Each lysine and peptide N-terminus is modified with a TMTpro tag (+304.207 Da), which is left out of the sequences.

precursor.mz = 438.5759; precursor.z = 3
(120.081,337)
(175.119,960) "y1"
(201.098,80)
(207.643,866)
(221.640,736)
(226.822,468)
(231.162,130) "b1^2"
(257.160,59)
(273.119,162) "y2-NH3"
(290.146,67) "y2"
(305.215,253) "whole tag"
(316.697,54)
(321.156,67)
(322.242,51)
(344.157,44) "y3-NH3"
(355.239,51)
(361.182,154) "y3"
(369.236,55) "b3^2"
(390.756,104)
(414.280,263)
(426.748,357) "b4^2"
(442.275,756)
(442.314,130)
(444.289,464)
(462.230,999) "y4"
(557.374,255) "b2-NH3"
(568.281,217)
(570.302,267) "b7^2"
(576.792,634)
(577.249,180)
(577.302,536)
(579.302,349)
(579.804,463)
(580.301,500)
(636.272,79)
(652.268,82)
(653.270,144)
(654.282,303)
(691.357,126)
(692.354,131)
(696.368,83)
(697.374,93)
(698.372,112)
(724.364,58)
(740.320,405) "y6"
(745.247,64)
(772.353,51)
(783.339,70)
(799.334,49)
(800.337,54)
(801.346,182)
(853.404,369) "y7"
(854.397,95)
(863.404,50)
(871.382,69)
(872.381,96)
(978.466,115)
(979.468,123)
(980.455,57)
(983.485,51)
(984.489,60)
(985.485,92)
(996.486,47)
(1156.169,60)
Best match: RLYDTADR (very high)
Modifications: only the fixed ones | Formula: C50[13C]7H93N15[15N]2O18 | Calculated mass: 1312.7060 Da | Precursor error: -0.1 ppm | Intensity explained: 31% | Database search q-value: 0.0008 | Protein: Putative sun protein (sun, Q6MNX6) | Position in protein: 283-290 | Taxon: Bdellovibrio bacteriovorus | Neutral mass: 1312.706 Da | Residues the ladder does not order: none

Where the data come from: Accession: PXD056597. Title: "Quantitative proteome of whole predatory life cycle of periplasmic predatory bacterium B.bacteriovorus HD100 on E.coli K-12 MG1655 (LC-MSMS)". The sample derives from Bdellovibrio bacteriovorus HD100. Proteins were digested with trypsin. These spectra were measured on Orbitrap Fusion Lumos.